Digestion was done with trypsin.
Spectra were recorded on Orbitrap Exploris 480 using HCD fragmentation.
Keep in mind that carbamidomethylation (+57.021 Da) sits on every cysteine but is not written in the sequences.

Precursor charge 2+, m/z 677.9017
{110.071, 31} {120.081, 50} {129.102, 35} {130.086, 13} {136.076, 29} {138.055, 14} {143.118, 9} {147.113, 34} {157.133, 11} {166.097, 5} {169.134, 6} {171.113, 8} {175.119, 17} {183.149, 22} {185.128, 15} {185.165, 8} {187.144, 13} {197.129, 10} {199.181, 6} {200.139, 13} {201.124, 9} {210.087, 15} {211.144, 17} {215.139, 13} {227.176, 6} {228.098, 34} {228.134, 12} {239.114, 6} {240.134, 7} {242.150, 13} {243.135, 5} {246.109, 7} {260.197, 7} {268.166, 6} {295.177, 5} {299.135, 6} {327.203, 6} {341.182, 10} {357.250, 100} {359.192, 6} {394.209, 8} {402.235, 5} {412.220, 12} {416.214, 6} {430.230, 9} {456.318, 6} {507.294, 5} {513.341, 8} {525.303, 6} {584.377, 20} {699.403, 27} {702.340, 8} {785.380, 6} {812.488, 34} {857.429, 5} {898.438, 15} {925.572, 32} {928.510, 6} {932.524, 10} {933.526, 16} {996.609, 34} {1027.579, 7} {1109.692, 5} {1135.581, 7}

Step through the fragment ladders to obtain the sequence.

The precursor, m/z 677.9017 with charge state 2+, has neutral mass 1353.789 Da.

The y-ion series, read from the C-terminus, with a start of 19.018 (water plus a proton):
y1 147.113: +128.095 = K
y2 260.197: +113.084 = L/I
y3 357.250: +97.053 = P
y4 456.318: +99.068 = V
y5 513.341: +57.023 = G
y6 584.377: +71.036 = A
y7 699.403: +115.026 = D
y8 812.488: +113.085 = L/I
y9 925.572: +113.084 = L/I
y10 996.609: +71.037 = A
y11 1109.692: +113.083 = L/I
Delta mass, final y ion to intact peptide (MH+): 245.10 = a gap that this step does not resolve

For the b series, read from the N-terminus and start from a proton (1.007):
b(n) 246.109: +245.102 = a gap (could be M + N, in either order)
b(n) 359.192: +113.083 = L/I
b(n) 430.230: +71.038 = A

Sequence with mass gaps: [245.102 Da]LALLDAGVPLK. I and L are not distinguished.

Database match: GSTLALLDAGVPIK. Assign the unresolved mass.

245.102 Da is GST, whose residues add up to 245.101.
Its calculated mass is 1353.787 Da, and the precursor gives 1353.789.

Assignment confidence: firm
Fragment assignments:
  357.250 y3
  129.102 y1-18
  228.098 b3-18
  996.609 y10
  812.488 y8
  147.113 y1
  925.572 y9
  699.403 y7
  183.149 int(PI-28)
  584.377 y6
  211.144 int(PI)
  185.128 int(LA)
  215.139 int(TL)
  130.086 y1-17
  187.144 int(TL-28)
  412.220 b5-18
  228.134 int(AGV)
  157.133 int(LA-28)
  341.182 b4-18
  197.129 int(VP)
  430.230 b5
  513.341 y5
  260.197 y2
  246.109 b3
  525.303 b6-18
  169.134 int(VP-28)
  199.181 int(LL-28)
  227.176 int(LL)
  456.318 y4
  359.192 b4
  402.235 a5
  1109.692 y11